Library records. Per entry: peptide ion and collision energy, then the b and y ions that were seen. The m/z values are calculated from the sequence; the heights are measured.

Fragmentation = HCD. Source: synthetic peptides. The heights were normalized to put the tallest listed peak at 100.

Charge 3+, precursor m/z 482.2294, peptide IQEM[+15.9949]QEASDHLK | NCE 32
147.113 16 y1
199.132 2 y3++
242.150 32 b2
260.197 17 y2
300.161 7 y5++
335.680 9 y6++
371.193 24 b3
397.256 35 y3
464.230 2 y8++
512.283 15 y4
518.228 20 b4
537.748 9 y9++
599.315 80 y5
602.269 9 y10++
646.286 14 b5
649.788 8 b11++
666.298 7 y11++
670.352 100 y6
775.329 6 b6
799.394 31 y7
927.453 13 y8
1074.488 3 y9

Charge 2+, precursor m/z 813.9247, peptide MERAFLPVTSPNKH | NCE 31
156.077 100 y1
284.172 8 y2
417.191 8 b3
495.267 26 y4
582.299 11 y5
635.297 8 b5
683.347 8 y6
683.883 5 y12++
748.381 42 b6
782.416 3 y7
879.468 18 y8
944.502 18 b8
1045.550 18 b9
1132.582 42 b10
1343.678 16 b12
1471.773 42 b13

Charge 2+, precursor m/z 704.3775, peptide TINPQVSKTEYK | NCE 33
147.113 22 y1
215.139 69 b2
310.176 32 y2
329.182 27 b3
439.219 7 y3
491.764 6 y8++
540.290 100 y9++
597.312 47 y10++
668.361 8 y5
755.393 28 y6
854.462 32 y7
982.520 9 y8
1079.573 100 y9
1193.616 29 y10

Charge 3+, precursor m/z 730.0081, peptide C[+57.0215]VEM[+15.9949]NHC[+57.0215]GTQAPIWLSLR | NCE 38
175.119 39 y1
260.106 18 b2
288.203 3 y2
375.235 14 y3
389.149 9 b3
488.319 27 y4
674.398 71 y5
787.482 22 y6
884.535 100 y7
955.572 31 y8
1083.631 7 y9
1241.700 8 y11
1401.731 4 y12

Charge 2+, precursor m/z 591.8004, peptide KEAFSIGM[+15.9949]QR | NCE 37
175.119 46 y1
258.145 46 b2
303.178 18 y2
329.182 29 b3
450.213 7 y3
476.250 11 b4
507.234 61 y4
563.282 7 b5
620.318 43 y5
676.366 7 b6
707.350 93 y6
733.388 7 b7
854.419 61 y7
925.456 100 y8
1054.499 57 y9

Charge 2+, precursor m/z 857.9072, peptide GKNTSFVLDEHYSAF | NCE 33
166.086 16 y1
186.124 100 b2
237.123 16 y2
300.167 37 b3
401.214 15 b4
487.219 10 y4
488.246 12 b5
614.801 31 b11++
624.278 41 y5
696.333 7 b12++
734.383 16 b7
739.849 15 b13++
753.320 18 y6
775.368 12 b14++
868.347 18 y7
962.494 12 b9
981.431 31 y8
1080.500 22 y9
1091.537 16 b10
1227.568 24 y10
1228.596 23 b11
1314.600 29 y11
1415.648 10 y12
1529.691 12 y13

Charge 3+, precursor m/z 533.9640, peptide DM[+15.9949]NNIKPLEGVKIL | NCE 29
132.102 29 y1
245.186 31 y2
263.070 62 b2
265.189 2 y5++
329.710 1 y6++
366.671 4 b6++
373.281 26 y3
377.113 12 b3
415.197 11 b7++
434.779 100 y8++
471.739 4 b8++
472.349 6 y4
491.155 42 b4
498.826 62 y9++
529.371 46 y5
536.261 3 b9++
555.368 23 y10++
564.771 4 b10++
604.240 56 b5
612.390 32 y11++
614.306 2 b11++
658.413 41 y6
669.411 97 y12++
678.353 3 b12++
732.334 4 b6
734.895 8 b13++
742.929 2 y13++
771.497 11 y7
868.550 51 y8
942.471 3 b8
996.645 5 y9
1128.535 3 b10
1227.604 5 b11